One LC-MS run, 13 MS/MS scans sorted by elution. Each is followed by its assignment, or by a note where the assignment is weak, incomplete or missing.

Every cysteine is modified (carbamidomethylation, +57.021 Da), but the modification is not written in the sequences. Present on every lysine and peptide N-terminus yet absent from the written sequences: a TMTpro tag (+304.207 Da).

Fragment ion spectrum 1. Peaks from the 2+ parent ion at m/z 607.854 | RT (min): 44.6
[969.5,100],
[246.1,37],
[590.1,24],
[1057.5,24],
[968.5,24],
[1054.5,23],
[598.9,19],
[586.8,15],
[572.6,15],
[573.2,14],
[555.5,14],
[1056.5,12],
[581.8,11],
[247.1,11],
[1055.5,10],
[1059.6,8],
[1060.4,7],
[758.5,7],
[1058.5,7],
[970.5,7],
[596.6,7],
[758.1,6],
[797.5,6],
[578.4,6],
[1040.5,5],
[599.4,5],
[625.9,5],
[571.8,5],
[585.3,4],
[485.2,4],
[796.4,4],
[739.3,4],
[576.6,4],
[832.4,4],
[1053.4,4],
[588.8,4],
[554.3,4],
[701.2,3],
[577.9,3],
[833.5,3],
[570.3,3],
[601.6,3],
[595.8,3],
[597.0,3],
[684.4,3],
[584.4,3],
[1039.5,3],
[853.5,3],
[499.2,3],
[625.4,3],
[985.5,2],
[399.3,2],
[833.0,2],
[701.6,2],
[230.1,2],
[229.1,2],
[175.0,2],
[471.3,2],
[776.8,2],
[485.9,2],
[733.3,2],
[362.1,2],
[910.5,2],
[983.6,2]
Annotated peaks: 175.0 y1; 229.1 y2-NH3; 246.1 y2; 471.3 a2; 499.2 b2; 570.3 b3; 796.4 b5; 853.5 b6; 968.5 b7; 1039.5 b8
Shortlist:
  GHALLGDAR via the M+1 peak (confidence 98%)
Neutral mass: 1213.693 Da (M+1 peak)
Order not fixed by the main ion series: G1-H2

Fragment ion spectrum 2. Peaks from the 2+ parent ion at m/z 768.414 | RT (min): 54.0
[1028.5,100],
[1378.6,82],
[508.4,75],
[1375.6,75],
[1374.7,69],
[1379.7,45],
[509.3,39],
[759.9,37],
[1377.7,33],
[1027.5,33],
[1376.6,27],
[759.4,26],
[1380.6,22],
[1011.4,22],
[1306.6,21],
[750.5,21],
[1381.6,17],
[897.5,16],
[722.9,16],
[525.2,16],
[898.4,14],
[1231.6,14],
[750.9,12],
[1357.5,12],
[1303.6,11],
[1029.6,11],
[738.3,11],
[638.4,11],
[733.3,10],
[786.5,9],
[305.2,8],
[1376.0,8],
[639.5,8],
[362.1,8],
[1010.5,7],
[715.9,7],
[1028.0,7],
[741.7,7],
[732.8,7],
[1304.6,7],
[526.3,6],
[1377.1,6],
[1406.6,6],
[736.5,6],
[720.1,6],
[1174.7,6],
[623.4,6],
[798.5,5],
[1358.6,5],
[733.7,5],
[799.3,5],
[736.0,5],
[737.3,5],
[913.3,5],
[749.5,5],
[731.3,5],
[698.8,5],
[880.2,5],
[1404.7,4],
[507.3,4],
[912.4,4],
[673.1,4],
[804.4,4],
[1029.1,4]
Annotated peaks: 362.1 b1; 507.3 b2-H2O; 508.4 y2; 525.2 b2; 526.3 b2 iso1; 623.4 y3; 638.4 b3; 737.3 y4; 759.9 precursor-NH3^2; 798.5 b4; 897.5 y5; 912.4 b5; 1027.5 b6
Shortlist:
  GYLCNDGK via the M+1 peak (confidence 99%)
Neutral mass: 1534.813 Da (M+1 peak)
Order not fixed by the main ion series: G7-K8

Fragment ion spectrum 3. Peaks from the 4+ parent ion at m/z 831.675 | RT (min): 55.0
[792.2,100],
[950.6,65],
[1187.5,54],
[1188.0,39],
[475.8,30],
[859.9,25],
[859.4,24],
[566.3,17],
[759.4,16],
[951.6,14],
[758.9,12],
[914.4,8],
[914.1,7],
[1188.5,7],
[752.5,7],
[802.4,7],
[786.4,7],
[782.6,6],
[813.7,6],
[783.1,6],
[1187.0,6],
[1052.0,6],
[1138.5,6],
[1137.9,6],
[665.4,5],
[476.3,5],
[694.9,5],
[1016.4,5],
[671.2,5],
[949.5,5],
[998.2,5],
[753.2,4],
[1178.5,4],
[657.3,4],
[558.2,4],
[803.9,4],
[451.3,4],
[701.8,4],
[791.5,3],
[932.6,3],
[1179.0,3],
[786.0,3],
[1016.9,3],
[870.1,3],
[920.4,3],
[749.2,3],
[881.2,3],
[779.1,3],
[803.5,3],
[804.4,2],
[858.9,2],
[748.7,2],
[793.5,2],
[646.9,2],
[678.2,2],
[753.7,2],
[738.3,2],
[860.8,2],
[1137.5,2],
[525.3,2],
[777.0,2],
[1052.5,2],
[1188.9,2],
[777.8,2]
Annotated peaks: 451.3 y1; 475.8 y6^2; 566.3 y2; 665.4 y3; 752.5 y4; 803.9 y13^2; 859.9 b9^2; 932.6 y6-H2O; 950.6 y6; 951.6 y6 iso1; 1016.4 b12^2; 1187.5 b16^2
Shortlist:
  KCEQYASQNPGCAN(+0.98)GVPTSVDK (confidence 85%)
  KCEQYASQN(+0.98)PGCANGVPTSVDK (confidence 5%)
Neutral mass: 3322.671 Da
Order not fixed by the main ion series: K1-N9, P10-C12, A13-V16, P17-T18

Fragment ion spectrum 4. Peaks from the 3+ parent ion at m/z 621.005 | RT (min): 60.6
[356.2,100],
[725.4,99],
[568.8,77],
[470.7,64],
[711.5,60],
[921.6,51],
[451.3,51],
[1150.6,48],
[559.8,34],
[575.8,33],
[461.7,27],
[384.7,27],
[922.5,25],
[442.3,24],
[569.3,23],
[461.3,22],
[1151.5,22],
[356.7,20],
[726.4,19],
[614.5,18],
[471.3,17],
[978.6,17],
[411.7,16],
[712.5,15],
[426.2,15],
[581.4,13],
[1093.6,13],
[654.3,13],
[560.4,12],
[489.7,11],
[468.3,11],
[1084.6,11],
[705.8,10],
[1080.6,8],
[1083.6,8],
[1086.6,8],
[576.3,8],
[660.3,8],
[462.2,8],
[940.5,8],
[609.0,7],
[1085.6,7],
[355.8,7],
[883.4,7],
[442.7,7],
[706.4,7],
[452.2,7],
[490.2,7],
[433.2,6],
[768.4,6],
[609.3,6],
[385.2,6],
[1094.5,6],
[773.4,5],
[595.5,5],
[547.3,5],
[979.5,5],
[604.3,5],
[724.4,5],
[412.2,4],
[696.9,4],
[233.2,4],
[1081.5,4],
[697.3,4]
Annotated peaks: 356.2 y3^2; 384.7 y4^2; 411.7 b5^2; 442.3 y5^2; 451.3 y1; 452.2 y1 iso1; 461.3 b6^2; 468.3 b1; 470.7 y6^2; 489.7 b7^2; 547.3 b8^2; 568.8 y8^2; 575.8 b9^2; 604.3 y9^2; 614.5 y2; 654.3 b3; 696.9 b11-H2O^2; 705.8 b11^2; 711.5 y3; 712.5 y3 iso1; 725.4 b4; 726.4 b4 iso1; 768.4 y4; 883.4 y5; 921.6 b6; 922.5 b6 iso1; 940.5 y6; 978.6 b7; 979.5 b7 iso1; 1093.6 b8; 1094.5 b8 iso1; 1150.6 b9; 1151.5 b9 iso1
Shortlist:
  YGEAPVGN(+0.98)GPYK (confidence 99%)
Neutral mass: 1859.993 Da
Order not fixed by the main ion series: G2-E3

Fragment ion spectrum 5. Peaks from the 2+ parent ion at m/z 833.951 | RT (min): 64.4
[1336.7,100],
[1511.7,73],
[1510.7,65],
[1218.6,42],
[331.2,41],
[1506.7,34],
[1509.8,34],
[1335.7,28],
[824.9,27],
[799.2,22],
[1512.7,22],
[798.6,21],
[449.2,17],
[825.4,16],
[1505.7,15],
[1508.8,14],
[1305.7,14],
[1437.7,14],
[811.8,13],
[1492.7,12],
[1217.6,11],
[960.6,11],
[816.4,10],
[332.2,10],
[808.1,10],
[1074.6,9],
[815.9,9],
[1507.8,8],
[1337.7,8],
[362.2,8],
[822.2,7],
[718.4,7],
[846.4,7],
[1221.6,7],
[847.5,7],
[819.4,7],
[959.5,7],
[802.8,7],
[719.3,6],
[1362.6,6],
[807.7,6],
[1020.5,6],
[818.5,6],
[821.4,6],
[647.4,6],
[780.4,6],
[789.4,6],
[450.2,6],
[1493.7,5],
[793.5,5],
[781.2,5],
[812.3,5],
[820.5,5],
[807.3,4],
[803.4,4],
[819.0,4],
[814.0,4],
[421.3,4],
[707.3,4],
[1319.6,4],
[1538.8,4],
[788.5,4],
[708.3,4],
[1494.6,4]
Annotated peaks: 331.2 y3; 362.2 b1; 421.3 a2; 449.2 b2; 450.2 b2 iso1; 647.4 b4; 707.3 y6; 718.4 b5; 803.4 y7-NH3; 819.4 a6; 824.9 precursor-H2O^2; 847.5 b6; 960.6 b7; 1020.5 y9; 1074.6 b8; 1218.6 y11; 1221.6 b9; 1305.7 y12; 1319.6 b10-NH3; 1336.7 b10; 1337.7 b10 iso1; 1492.7 b12; 1493.7 b12 iso1
Shortlist:
  GSPTAQ(+0.98)INFDGVR (confidence 60%)
  GSPTAQIN(+0.98)FDGVR (confidence 25%)
Neutral mass: 1665.887 Da

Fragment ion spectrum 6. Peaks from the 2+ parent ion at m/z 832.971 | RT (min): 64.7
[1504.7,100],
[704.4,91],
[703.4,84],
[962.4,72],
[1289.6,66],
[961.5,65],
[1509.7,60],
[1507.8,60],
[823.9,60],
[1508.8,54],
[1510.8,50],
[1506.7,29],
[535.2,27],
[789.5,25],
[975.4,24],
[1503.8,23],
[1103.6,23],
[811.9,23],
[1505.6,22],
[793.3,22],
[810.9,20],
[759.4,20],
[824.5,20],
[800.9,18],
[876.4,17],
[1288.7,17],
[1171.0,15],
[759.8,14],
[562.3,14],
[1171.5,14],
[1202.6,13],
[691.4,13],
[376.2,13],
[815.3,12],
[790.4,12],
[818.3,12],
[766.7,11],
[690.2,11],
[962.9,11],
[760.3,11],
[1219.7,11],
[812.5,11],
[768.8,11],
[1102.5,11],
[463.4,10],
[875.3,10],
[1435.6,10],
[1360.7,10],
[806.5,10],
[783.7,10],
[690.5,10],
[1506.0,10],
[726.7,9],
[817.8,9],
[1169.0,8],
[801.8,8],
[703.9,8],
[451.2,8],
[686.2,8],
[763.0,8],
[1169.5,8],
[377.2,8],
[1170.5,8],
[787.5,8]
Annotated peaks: 376.2 b1; 463.4 b2; 562.3 b3; 690.2 b4; 703.4 y7; 789.5 b5; 790.4 b5 iso1; 818.3 y8; 823.9 precursor-H2O^2; 875.3 y9; 961.5 b7; 1102.5 y11; 1288.7 y13
Shortlist:
  ASVQVGDGSLLTGR via the M+1 peak (confidence 98%)
Neutral mass: 1663.927 Da (M+1 peak)
Order not fixed by the main ion series: G8-R14

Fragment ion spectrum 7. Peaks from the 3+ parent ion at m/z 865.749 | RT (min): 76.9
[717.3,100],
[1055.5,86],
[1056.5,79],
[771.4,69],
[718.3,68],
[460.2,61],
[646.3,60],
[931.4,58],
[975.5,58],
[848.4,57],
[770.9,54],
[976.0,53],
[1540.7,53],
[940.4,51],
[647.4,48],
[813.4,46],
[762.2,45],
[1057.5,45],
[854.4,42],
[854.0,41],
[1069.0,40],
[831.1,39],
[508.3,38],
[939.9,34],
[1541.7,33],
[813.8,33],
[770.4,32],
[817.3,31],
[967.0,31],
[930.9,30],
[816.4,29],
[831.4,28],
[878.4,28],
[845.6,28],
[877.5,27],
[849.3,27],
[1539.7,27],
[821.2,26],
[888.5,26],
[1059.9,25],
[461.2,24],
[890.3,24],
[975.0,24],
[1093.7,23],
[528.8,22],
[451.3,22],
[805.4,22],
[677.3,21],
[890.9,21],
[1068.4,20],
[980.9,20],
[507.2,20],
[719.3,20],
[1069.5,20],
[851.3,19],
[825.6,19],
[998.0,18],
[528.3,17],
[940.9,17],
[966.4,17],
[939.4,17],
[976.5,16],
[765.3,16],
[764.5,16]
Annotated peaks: 528.8 y10^2; 677.3 b3; 764.5 b4; 770.4 b12^2; 817.3 y7; 831.4 y16^2; 845.6 b14-H2O^2; 854.4 b14^2; 877.5 b5; 888.5 y8; 890.3 b15^2; 939.9 b16^2; 975.5 b17^2; 1068.4 b18^2; 1539.7 b12
Shortlist:
  GWESLGGTCEGTPAAVAWGNN(+0.98)R (confidence 25%)
  GWESLGGTCEGTPAAVAWGN(+0.98)NR (confidence 15%)
  GWESLGGTCEGTPAAVAWGNNR via the M+1 peak (confidence 10%)
Neutral mass: 2594.225 Da

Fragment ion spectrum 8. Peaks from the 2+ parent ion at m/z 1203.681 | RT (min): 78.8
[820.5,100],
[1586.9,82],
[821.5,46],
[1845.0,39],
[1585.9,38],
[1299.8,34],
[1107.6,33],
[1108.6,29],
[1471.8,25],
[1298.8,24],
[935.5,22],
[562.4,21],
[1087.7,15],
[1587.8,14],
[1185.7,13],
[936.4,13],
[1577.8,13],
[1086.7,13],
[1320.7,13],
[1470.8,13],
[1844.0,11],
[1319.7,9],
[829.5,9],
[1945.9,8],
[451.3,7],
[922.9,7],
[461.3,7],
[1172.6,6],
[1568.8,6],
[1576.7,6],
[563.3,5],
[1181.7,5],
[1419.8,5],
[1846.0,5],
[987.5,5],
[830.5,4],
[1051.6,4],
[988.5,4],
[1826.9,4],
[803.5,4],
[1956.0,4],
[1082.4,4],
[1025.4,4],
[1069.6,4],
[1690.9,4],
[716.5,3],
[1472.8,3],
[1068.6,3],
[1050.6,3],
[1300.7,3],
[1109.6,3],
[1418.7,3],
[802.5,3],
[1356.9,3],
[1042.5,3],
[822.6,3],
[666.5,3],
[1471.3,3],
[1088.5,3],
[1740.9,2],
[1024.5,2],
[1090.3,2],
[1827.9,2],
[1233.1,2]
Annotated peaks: 451.3 y1; 461.3 b2; 562.4 b3; 563.3 b3 iso1; 666.5 y3; 716.5 b5; 802.5 y5-H2O; 803.5 y5-NH3; 820.5 y5; 821.5 y5 iso1; 829.5 b6; 830.5 b6 iso1; 935.5 y6; 936.4 y6 iso1; 987.5 b8; 1050.6 y7; 1068.6 b9-H2O; 1086.7 b9; 1107.6 y8; 1108.6 y8 iso1; 1181.7 b10-H2O; 1298.8 b11; 1319.7 y10; 1418.7 y11; 1470.8 b13; 1576.7 y13; 1585.9 b14; 1844.0 y16
Shortlist:
  GVTPGLGTVLVGDDPGSQK via the M+1 peak (confidence 95%)
Neutral mass: 2405.347 Da (M+1 peak)
Order not fixed by the main ion series: G1-V2, P4-G5, G7-T8, L10-V11, P15-G16, S17-Q18

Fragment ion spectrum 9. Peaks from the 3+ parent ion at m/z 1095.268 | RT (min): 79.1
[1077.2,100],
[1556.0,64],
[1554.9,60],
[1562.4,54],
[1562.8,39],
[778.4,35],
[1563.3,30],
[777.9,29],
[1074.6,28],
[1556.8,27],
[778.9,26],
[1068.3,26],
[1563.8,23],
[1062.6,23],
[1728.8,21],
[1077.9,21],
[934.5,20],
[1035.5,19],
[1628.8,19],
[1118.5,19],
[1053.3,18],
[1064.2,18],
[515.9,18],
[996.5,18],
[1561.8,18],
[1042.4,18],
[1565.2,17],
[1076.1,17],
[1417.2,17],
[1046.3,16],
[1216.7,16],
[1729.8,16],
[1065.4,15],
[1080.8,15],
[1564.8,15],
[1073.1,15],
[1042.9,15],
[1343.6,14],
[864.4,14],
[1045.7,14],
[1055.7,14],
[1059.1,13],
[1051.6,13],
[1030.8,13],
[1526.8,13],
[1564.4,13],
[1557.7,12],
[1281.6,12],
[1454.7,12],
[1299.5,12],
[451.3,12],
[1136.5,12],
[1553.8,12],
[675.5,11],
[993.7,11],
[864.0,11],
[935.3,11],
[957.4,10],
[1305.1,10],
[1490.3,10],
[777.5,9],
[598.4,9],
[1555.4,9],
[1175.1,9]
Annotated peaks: 451.3 y1; 515.9 y3^2; 598.4 y2; 675.5 b4; 777.9 y8^2 or y15-H2O^3; 864.0 y10^2; 934.5 b6; 935.3 b6 iso1; 1035.5 b7; 1074.6 y13^2; 1136.5 b8; 1175.1 y15^2; 1216.7 y5; 1281.6 b9-H2O; 1299.5 b9; 1417.2 b20^2; 1454.7 y20^2; 1554.9 y8; 1728.8 b13; 1729.8 b13 iso1
Shortlist:
  AVAECVTTYQEATPQLADKFK via the M+1 peak (confidence 95%)
Neutral mass: 3282.782 Da (M+1 peak)
Order not fixed by the main ion series: V2-E4, C5-V6, Q10-E11, A12-T13, P14-L16, A17-D18

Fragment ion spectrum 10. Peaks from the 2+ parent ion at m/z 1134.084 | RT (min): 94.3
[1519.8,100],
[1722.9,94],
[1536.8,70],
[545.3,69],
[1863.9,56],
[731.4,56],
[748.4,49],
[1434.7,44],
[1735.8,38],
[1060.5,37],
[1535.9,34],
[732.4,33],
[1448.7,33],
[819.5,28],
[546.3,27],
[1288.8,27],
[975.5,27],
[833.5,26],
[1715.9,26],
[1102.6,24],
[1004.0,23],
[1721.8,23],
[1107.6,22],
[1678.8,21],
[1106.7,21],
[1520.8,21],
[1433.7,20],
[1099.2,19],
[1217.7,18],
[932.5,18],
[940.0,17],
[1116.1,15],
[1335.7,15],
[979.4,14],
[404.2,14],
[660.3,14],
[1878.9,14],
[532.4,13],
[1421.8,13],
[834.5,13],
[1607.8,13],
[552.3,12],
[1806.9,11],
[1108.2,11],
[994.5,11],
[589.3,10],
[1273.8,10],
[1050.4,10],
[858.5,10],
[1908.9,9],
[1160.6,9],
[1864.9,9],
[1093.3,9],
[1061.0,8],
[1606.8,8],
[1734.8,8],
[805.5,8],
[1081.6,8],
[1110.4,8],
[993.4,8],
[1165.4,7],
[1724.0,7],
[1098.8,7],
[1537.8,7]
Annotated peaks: -
Shortlist: no reliable match
Neutral mass: 2266.153 Da

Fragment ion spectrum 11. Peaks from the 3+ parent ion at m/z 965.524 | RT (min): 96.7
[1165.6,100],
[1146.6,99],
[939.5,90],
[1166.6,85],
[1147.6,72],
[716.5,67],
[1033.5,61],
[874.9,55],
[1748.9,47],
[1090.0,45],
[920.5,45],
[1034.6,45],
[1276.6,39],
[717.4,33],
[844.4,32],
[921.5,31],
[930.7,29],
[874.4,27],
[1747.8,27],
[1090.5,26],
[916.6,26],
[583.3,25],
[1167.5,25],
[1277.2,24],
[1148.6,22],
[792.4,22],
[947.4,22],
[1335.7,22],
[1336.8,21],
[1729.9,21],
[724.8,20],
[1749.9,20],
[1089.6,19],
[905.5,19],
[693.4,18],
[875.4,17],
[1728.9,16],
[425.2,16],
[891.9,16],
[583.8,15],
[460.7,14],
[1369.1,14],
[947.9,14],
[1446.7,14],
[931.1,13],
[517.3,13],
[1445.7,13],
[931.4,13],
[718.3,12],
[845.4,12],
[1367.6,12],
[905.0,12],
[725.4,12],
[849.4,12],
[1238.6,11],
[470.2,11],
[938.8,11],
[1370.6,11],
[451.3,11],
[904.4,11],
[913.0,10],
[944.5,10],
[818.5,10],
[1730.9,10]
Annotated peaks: 425.2 b5^2; 460.7 b6^2; 517.3 b7^2; 583.3 y10^2 or y16^3; 693.4 b3; 716.5 y6; 717.4 y6 iso1; 724.8 y13^2; 792.4 b4; 844.4 y7; 845.4 y7 iso1; 849.4 b5; 874.9 y16^2; 920.5 b6; 921.5 b6 iso1; 931.1 y17^2; 1033.5 b7; 1034.6 b7 iso1; 1090.0 b18^2; 1146.6 b8; 1147.6 b8 iso1; 1165.6 y10; 1166.6 y10 iso1; 1276.6 b21^2; 1335.7 y12; 1336.8 y12 iso1; 1445.7 b11; 1446.7 b11 iso1; 1728.9 b14; 1729.9 y16-H2O; 1730.9 y16-H2O iso1; 1747.8 y16
Shortlist:
  DSWVGALLPSDLGLPSHQPYLPAR via the M+1 peak (confidence 98%)
Neutral mass: 2893.550 Da (M+1 peak)
Order not fixed by the main ion series: D1-W3, P9-D11, G13-L14, P15-H17, P19-L21, P22-R24

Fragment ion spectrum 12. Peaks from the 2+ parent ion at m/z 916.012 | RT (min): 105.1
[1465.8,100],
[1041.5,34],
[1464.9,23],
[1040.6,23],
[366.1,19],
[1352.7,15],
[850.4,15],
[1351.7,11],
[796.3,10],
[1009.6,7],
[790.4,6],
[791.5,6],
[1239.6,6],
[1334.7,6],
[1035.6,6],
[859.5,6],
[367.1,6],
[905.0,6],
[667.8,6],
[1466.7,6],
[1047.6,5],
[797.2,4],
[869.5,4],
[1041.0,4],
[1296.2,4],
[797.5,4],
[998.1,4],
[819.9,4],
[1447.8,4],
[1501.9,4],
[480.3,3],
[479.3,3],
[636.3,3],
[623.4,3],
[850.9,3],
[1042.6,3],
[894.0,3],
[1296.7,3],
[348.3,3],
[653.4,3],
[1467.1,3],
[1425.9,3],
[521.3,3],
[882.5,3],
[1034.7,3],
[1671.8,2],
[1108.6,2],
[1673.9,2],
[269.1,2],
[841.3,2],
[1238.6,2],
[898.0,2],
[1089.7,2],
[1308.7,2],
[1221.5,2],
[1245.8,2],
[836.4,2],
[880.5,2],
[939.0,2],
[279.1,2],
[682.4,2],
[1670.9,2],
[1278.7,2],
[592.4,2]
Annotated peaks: 269.1 y2; 348.3 y3-H2O; 366.1 y3; 367.1 y3 iso1; 479.3 y4; 592.4 y5; 682.4 b3; 790.4 y7; 850.4 b12^2; 882.5 a5; 1034.7 y9; 1041.5 b6; 1042.6 b6 iso1; 1221.5 b8-H2O; 1239.6 b8; 1334.7 b9-H2O; 1352.7 b9; 1447.8 b10-H2O; 1465.8 b10; 1466.7 b10 iso1
Shortlist:
  TFQ(+0.98)DLMPTILPHL (confidence 60%)
  TFQDLMPTILPHL via the M+1 peak (confidence 30%)
Neutral mass: 1830.009 Da

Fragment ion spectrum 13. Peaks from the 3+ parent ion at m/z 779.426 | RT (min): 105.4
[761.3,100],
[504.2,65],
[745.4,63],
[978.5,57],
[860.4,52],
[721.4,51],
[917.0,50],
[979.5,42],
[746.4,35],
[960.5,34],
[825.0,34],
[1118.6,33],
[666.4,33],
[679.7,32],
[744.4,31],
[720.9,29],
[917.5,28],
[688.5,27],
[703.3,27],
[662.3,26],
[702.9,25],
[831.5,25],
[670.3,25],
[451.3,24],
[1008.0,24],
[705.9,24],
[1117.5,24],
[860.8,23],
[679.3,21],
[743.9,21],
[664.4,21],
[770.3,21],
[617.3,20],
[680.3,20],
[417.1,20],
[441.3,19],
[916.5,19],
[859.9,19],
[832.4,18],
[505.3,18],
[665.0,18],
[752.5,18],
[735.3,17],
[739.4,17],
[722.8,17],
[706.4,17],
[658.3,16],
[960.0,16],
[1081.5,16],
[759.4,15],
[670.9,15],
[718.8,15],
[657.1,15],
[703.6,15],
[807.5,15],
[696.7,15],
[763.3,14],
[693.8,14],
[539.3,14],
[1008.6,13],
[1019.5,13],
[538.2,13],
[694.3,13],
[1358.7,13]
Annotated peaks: 417.1 y3; 504.2 y4; 505.3 y4 iso1; 617.3 y5; 670.3 y12-H2O^2 or y6-H2O; 679.7 y12^2; 688.5 y6 or a4; 702.9 b10^2; 745.4 y7; 746.4 y7 iso1; 831.5 b5; 860.4 b13^2; 917.0 b14^2; 960.0 b15^2; 978.5 b6; 979.5 b6 iso1; 1081.5 b17^2
Shortlist:
  QVLADFPLDTWGALSLER via the M+1 peak (confidence 90%)
Neutral mass: 2335.256 Da (M+1 peak)
Order not fixed by the main ion series: Q1-D5, P7-T10, G12-A13, L16-E17

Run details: The origin of the sample is Streptomyces formicae. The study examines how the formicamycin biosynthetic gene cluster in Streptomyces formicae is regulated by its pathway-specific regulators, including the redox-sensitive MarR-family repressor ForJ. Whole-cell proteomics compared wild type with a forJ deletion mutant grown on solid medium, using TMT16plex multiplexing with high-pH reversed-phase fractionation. Conditions of this sample: material: whole-cell biomass; medium: SFM agar; time: 5 days growth. Protein digestion was performed with trypsin. Note that the data were acquired on Orbitrap Eclipse with CID fragmentation. Fragment tolerance: 0.5 m/z.